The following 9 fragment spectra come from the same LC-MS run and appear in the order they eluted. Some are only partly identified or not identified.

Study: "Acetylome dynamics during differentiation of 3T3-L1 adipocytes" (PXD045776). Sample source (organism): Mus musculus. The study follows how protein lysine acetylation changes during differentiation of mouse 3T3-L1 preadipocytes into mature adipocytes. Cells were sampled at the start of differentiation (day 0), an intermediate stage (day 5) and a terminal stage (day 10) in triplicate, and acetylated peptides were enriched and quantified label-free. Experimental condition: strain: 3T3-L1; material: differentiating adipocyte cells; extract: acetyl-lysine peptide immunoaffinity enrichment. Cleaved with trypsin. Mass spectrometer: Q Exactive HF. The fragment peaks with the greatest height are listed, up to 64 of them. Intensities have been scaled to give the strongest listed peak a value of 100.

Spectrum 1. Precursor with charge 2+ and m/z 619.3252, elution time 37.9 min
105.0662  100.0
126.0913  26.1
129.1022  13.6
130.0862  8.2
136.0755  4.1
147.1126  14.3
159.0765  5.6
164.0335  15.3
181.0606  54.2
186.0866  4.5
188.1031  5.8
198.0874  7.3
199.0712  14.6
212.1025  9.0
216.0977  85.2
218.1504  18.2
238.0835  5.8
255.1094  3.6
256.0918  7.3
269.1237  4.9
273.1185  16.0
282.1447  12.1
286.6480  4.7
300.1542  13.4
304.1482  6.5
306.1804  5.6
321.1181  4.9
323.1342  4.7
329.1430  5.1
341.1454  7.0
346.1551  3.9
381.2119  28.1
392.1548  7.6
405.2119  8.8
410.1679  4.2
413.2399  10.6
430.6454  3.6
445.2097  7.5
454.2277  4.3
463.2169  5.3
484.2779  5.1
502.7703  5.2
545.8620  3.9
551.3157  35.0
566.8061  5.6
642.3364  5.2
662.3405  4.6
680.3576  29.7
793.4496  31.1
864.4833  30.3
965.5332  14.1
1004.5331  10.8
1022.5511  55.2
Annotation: 147.11 -> y1, 218.15 -> y2, 381.21 -> y3, 551.32 -> y4, 680.36 -> y5, 793.45 -> y6, 864.48 -> y7, 965.53 -> y8, 1022.55 -> y9, 216.10 -> b2, 273.12 -> b3, 445.21 -> b5, 129.10 -> y1-H2O, 130.09 -> y1-NH3, 662.34 -> y5-H2O, 1004.53 -> y9-H2O, 502.77 -> y9-H2O 2+, 566.81 -> y10-H2O 2+, 198.09 -> b2-H2O, 199.07 -> b2-NH3, 255.11 -> b3-H2O, 256.09 -> b3-NH3, 188.10 -> a2, 159.08 -> internal-GT, 186.09 -> internal-QG, 282.14 -> internal-EK[Acetyl]-H2O, 300.15 -> internal-EK[Acetyl], 405.21 -> internal-K[Acetyl]YA, 413.24 -> internal-LEK[Acetyl], 463.22 -> internal-EK[Acetyl]Y, 484.28 -> internal-ALEK[Acetyl], 126.09 -> imm. K(ac)-NH3, 136.08 -> imm. Y
Peptide: SQGTALEK[Acetyl]YAK
P(correct): 99%

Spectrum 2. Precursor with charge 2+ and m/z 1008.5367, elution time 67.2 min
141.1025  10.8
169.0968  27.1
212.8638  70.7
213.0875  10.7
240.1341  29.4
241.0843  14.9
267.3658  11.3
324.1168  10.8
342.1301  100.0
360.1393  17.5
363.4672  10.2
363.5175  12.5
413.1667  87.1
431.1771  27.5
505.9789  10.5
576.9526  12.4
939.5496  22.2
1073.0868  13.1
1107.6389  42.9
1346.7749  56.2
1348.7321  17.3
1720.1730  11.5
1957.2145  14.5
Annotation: 939.55 -> y8, 1107.64 -> y10, 1346.77 -> y13, 360.14 -> b3, 431.18 -> b4, 241.08 -> b2-H2O, 342.13 -> b3-H2O, 413.17 -> b4-H2O, 141.10 -> internal-AP-CO, 169.10 -> internal-AP, 240.13 -> internal-APA
Peptide: [Acetyl]-SETAPAAPAAPAPVEKTPVK[Acetyl]
P(correct): 55%
Other candidates: [Acetyl]-SETAPAAPAAPAPVEK[Acetyl]TPVK, 35%
These differ only in where the modification sits.

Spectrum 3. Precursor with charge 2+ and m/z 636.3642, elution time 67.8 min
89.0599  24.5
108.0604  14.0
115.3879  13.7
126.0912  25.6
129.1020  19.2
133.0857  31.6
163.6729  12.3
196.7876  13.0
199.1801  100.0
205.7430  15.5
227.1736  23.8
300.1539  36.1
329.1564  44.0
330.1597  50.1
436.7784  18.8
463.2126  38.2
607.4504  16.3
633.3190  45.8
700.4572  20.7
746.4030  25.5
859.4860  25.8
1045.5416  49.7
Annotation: 463.21 -> y4, 633.32 -> y5, 746.40 -> y6, 859.49 -> y7, 1045.54 -> y9, 227.17 -> b2, 129.10 -> y1-H2O, 199.18 -> a2, 300.15 -> internal-LGE, 126.09 -> imm. K(ac)-NH3
Peptide: LLGELLK[Acetyl]DNSK
P(correct): 99%

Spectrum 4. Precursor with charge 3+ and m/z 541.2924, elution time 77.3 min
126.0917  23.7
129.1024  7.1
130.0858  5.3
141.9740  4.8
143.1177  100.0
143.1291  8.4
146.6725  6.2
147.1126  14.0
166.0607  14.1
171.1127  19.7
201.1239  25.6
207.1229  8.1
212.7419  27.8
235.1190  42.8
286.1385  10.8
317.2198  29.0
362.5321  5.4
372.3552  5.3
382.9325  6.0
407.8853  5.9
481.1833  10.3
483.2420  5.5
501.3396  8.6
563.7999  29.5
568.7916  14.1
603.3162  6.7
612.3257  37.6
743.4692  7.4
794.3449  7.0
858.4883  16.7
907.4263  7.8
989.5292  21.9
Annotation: 147.11 -> y1, 317.22 -> y2, 501.34 -> y4, 743.47 -> y6, 858.49 -> y7, 989.53 -> y8, 563.80 -> y9 2+, 612.33 -> y10 2+, 171.11 -> b2, 286.14 -> b3, 129.10 -> y1-H2O, 130.09 -> y1-NH3, 603.32 -> y10-H2O 2+, 143.12 -> a2, 207.12 -> internal-PH-CO, 235.12 -> internal-PH, 481.18 -> internal-PHMD, 126.09 -> imm. K(ac)-NH3
Peptide: AVDIPHMDIEALK[Acetyl]K
P(correct): 99%

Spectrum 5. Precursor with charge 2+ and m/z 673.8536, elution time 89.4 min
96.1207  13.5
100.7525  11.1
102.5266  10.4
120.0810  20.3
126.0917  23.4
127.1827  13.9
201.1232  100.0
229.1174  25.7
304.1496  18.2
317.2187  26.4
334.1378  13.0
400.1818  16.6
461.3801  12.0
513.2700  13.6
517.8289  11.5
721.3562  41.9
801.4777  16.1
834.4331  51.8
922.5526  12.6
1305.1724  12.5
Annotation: 317.22 -> y2, 721.36 -> y6, 834.43 -> y7, 229.12 -> b2, 400.18 -> b4, 513.27 -> b5, 201.12 -> a2, 126.09 -> imm. K(ac)-NH3
Peptide: DIGNIISDAMK[Acetyl]K
P(correct): 80%
Other candidates: DIGNIISDAMKK[Acetyl], 10%
These differ only in where the modification sits.

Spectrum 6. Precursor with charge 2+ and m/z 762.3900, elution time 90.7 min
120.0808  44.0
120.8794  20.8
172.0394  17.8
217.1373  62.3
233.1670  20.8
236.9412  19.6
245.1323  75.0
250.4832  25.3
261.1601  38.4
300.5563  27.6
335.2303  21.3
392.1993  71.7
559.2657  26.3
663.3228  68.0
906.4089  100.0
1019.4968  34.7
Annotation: 663.32 -> y6, 906.41 -> y9, 1019.50 -> y10, 245.13 -> b2, 392.20 -> b3, 217.14 -> a2, 233.17 -> internal-LF-CO, 261.16 -> internal-LF, 120.08 -> imm. F
Peptide: MLFLLGADGGC[Carbamidomethyl]ITR
P(correct): 90%

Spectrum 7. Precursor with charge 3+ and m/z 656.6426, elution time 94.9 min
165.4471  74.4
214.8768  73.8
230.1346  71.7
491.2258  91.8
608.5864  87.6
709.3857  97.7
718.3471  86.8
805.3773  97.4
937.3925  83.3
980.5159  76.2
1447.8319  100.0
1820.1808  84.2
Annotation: 491.23 -> y4, 718.35 -> y6, 805.38 -> y7
Peptide: TDEAAFQK[Acetyl]VMSNLDSNR
P(correct): 55%

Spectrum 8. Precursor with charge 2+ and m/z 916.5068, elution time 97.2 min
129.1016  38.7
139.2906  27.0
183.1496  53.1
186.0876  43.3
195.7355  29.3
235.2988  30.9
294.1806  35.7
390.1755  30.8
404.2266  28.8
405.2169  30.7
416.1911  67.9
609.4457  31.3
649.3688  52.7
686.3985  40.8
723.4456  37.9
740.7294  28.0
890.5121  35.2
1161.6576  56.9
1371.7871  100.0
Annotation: 294.18 -> y2, 649.37 -> y5, 890.51 -> y7, 1161.66 -> y9, 1371.79 -> y11, 686.40 -> y11 2+, 186.09 -> b2, 390.18 -> b4, 129.10 -> y1-H2O, 404.23 -> y3-H2O, 405.22 -> y3-NH3
Peptide: NAFGAPLTK[Acetyl]LQNIQFK
P(correct): 90%

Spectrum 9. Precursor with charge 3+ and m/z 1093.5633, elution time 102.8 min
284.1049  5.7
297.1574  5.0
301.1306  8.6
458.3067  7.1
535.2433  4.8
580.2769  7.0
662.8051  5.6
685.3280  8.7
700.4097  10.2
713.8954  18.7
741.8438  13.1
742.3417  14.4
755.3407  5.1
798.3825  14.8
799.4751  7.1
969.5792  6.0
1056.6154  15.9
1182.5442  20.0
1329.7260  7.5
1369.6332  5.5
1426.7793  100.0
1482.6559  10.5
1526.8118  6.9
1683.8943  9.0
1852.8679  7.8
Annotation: 458.31 -> y4, 700.41 -> y6, 799.48 -> y7, 969.58 -> y8, 1056.62 -> y9, 1329.73 -> y11, 1426.78 -> y12, 713.90 -> y12 2+, 1683.89 -> y15, 535.24 -> b10 2+, 1182.54 -> b11, 1482.66 -> b13, 741.84 -> b13 2+, 798.38 -> b14 2+, 1852.87 -> b17, 301.13 -> internal-WN, 742.34 -> b13 2+ isotope
Peptide: TGPFAEHSNQLWNISAVPSWSK[Acetyl]VNQGLIR
P(correct): 90%